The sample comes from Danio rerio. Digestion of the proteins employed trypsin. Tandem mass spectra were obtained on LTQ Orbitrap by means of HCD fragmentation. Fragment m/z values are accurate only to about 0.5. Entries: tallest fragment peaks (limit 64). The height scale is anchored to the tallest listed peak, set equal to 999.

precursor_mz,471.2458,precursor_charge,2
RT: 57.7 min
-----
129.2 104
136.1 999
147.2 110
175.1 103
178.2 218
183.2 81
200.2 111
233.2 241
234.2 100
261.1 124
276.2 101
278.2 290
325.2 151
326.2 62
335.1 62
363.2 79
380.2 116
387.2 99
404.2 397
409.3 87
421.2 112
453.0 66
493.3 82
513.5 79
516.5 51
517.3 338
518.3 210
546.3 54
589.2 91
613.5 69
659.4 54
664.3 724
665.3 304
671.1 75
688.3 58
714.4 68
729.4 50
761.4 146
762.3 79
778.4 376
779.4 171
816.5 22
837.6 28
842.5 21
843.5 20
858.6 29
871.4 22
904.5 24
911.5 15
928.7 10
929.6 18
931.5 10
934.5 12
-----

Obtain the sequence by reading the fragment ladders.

Precursor neutral mass is 940.477 Da (m/z 471.2458, charge state 2+).

y ladder from the C-terminus, baseline water + proton = 19.018:
y1 175.1: +156.1 = R
y2 276.2: +101.1 = T
y3 404.2: +128.0 = K/Q
y4 517.3: +113.1 = L/I
y5 664.3: +147.0 = F
y6 778.4: +114.1 = N
Beyond the last y ion, up to the whole peptide (MH+): 163.1 = Y

Answer: the peptide is YNFLQTR, with calculated mass 940.477 Da. Caveat: nothing in these steps tells L from I or K from Q.

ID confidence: 99%
Explained peaks: 664.3 y5; 404.2 y3; 778.4 y6; 517.3 y4; 665.3 y5 M+1; 278.2 b2; 779.4 y6 M+1; 761.4 y6-NH3; 261.1 b2-NH3; 175.1 y1; 276.2 y2; 387.2 y3-NH3; 762.3 y6-NH3 M+1